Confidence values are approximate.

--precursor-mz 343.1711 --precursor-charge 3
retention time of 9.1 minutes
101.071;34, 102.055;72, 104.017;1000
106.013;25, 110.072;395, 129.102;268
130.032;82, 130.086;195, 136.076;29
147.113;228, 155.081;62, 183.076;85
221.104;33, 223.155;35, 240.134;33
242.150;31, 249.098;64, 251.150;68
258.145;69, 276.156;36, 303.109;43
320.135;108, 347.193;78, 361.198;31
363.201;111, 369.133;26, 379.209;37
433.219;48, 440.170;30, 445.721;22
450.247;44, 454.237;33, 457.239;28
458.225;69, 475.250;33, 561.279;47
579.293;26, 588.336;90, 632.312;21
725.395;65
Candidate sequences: {"C(+71.04)QHLQAEK": 0.75, "another sequence or form": 0.25}
Measured neutral mass: 1026.491 Da
Fragment annotation:
immonium Q	101.071
immonium E	102.055
immonium H	110.072
y1-H2O	129.102
y1-NH3	130.086
y1	147.113
y2-H2O	258.145
y2	276.156
b2	303.109
y3	347.193
y6++	363.201
int(QHL)	379.209
b3	440.170
int(HLQA)	450.247
y4-H2O	457.239
y4-NH3	458.225
y4	475.250
y5	588.336
y6	725.395

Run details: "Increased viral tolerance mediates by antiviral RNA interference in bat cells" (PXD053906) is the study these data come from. The sample was sourced from Pteropus alecto. Sample conditions: strain: PaKi (bat kidney cell line); material: cell lysate immunoprecipitate; treatment: Sindbis virus (SINV-GFP) infection; dose: MOI 0.5; time: 24 h post infection; extract: J2 anti-dsRNA antibody pull-down. The proteins had been digested by trypsin. Peptides were fragmented with HCD and the spectra were recorded on Q Exactive HF.